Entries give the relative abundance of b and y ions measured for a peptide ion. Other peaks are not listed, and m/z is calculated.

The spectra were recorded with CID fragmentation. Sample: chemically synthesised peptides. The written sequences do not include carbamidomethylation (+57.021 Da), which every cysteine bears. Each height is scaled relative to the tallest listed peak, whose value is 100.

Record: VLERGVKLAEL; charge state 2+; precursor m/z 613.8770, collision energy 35
• 1095.652 | 2 "b10"
• 1014.594 | 8 "y9"
• 966.609 | 51 "b9"
• 895.572 | 54 "b8"
• 885.552 | 8 "y8"
• 782.488 | 68 "b7"
• 729.451 | 9 "y7"
• 672.429 | 5 "y6"
• 654.393 | 100 "b6"
• 573.361 | 22 "y5"
• 564.343 | 15 "y10++"
• 555.325 | 19 "b5"
• 548.330 | 61 "b10++"
• 507.801 | 11 "y9++"
• 498.303 | 26 "b4"
• 483.808 | 40 "b9++"
• 448.290 | 21 "b8++"
• 445.266 | 6 "y4"
• 443.279 | 25 "y8++"
• 391.748 | 5 "b7++"
• 342.202 | 4 "b3"
• 332.182 | 7 "y3"
• 327.700 | 3 "b6++"
• 261.145 | 6 "y2"
• 213.160 | 10 "b2"

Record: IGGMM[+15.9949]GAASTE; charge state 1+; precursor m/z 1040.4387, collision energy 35
• 927.355 | 13 "y10"
• 893.386 | 32 "b10"
• 870.333 | 45 "y9"
• 813.312 | 8 "y8"
• 792.338 | 23 "b9"
• 705.306 | 100 "b8"
• 682.271 | 18 "y7"
• 634.269 | 39 "b7"
• 535.236 | 15 "y6"
• 506.210 | 8 "b5"
• 478.214 | 5 "y5"

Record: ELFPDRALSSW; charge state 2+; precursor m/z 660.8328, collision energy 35
• 1116.568 | 15 "b10"
• 1078.532 | 14 "y9"
• 1029.536 | 15 "b9"
• 942.504 | 30 "b8"
• 931.463 | 100 "y8"
• 834.410 | 3 "y7"
• 829.420 | 4 "b7"
• 758.383 | 3 "b6"
• 719.383 | 3 "y6"
• 602.282 | 2 "b5"
• 563.282 | 3 "y5"
• 558.788 | 6 "b10++"
• 539.769 | 73 "y9++"
• 515.272 | 2 "b9++"
• 492.245 | 4 "y4"
• 466.235 | 60 "y8++"
• 390.202 | 16 "b3"
• 379.695 | 3 "b6++"
• 379.161 | 21 "y3"
• 292.129 | 21 "y2"
• 243.134 | 15 "b2"
• 205.097 | 15 "y1"

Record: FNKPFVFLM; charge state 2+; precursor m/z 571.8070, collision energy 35
• 995.538 | 6 "y8"
• 993.556 | 49 "b8"
• 881.495 | 52 "y7"
• 880.472 | 62 "b7"
• 753.400 | 38 "y6"
• 733.403 | 62 "b6"
• 634.335 | 6 "b5"
• 509.279 | 7 "y4"
• 498.273 | 19 "y8++"
• 497.281 | 100 "b8++"
• 487.266 | 4 "b4"
• 441.251 | 11 "y7++"
• 440.739 | 16 "b7++"
• 410.211 | 26 "y3"
• 390.214 | 19 "b3"
• 367.205 | 2 "b6++"
• 263.142 | 23 "y2"
• 262.119 | 13 "b2"
• 244.137 | 1 "b4++"

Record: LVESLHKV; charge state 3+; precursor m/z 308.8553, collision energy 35
• 583.356 | 2 "y5"
• 406.237 | 92 "y7++"
• 404.240 | 2 "b7++"
• 383.240 | 4 "y3"
• 356.703 | 100 "y6++"
• 292.182 | 3 "y5++"
• 246.181 | 2 "y2"
• 213.160 | 18 "b2"
• 192.124 | 1 "y3++"

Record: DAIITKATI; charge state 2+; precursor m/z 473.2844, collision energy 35
• 814.467 | 17 "b8"
• 759.497 | 14 "y7"
• 713.419 | 6 "b7"
• 646.413 | 100 "y6"
• 642.382 | 2 "b6"
• 533.329 | 48 "y5"
• 514.287 | 6 "b5"
• 432.282 | 9 "y4"
• 413.239 | 24 "b4"
• 407.737 | 4 "b8++"
• 380.252 | 28 "y7++"
• 304.187 | 2 "y3"
• 300.155 | 53 "b3"
• 233.150 | 5 "y2"
• 187.071 | 14 "b2"